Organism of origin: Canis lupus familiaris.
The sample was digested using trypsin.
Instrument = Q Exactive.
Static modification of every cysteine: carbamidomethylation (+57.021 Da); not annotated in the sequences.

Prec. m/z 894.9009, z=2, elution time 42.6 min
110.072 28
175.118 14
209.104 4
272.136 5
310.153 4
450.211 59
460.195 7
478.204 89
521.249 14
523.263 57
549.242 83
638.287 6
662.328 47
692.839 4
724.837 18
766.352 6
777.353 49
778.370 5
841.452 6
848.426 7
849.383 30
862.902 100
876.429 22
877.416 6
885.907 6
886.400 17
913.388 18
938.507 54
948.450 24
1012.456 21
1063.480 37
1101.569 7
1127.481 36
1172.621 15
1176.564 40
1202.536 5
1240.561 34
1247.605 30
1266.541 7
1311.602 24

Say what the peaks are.
mz,ion
175.12,y1
523.26,y4
638.29,y5
766.35,y6
913.39,y7
1012.46,y8
1127.48,y9
1240.56,y10
1311.60,y11
724.84,y12^2+
478.20,b4
549.24,b5
662.33,b6
777.35,b7
876.43,b8
1266.54,b11
272.14,y2-NH3
849.38,y7-CH4SO
948.45,y8-CH4SO
1063.48,y9-CH4SO
1176.56,y10-CH4SO
1247.61,y11-CH4SO
692.84,y12-CH4SO^2+
460.20,b4-H2O
450.21,a4
521.25,a5
848.43,a8
862.90,parent-CH4SO^2+
885.91,parent-H2O^2+
886.40,parent-NH3^2+
209.10,internal HA
310.15,internal THA
110.07,H immonium

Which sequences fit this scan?
[Gln->pyro-Glu]-QQTHALDVM[Oxidation]QDSFNR
Certainty: 0.99
Other candidates: none

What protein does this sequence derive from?
Clusterin (CLU, P25473), residues 168 to 182.